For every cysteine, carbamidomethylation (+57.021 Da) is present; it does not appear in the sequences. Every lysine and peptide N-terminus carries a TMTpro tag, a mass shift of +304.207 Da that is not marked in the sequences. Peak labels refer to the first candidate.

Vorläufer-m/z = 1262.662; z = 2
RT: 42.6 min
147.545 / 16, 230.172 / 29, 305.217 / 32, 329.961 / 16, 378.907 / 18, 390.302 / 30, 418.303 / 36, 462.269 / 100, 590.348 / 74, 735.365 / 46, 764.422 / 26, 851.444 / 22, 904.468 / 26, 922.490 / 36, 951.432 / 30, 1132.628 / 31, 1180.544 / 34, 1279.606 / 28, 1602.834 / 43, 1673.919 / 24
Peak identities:
m/z 305.217: whole tag
m/z 390.302: a1
m/z 418.303: b1
m/z 462.269: y4
m/z 590.348: b3
m/z 735.365: y7
m/z 764.422: b5
m/z 851.444: b6
m/z 904.468: b7-H2O
m/z 922.490: b7
m/z 951.432: y9
m/z 1132.628: b9
m/z 1180.544: y11
m/z 1279.606: y12
m/z 1602.834: y15
Match: LGDSSSAPLLVTQSEGTDLSSR (confident)
Mods: only the fixed ones; Molecular formula: C99[13C]7H179N27[15N]2O41; Measured neutral mass: 2523.309 Da; Stretches of unproven order: G2-D3, P8-L9, T12-Q13, S14-E15, G16-D18, L19-R22

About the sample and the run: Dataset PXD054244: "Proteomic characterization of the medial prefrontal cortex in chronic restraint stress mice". Origin (species): Mus musculus. Sample details: material: medial prefrontal cortex. Peptides were produced with trypsin as the protease. Measured on Orbitrap Fusion Lumos.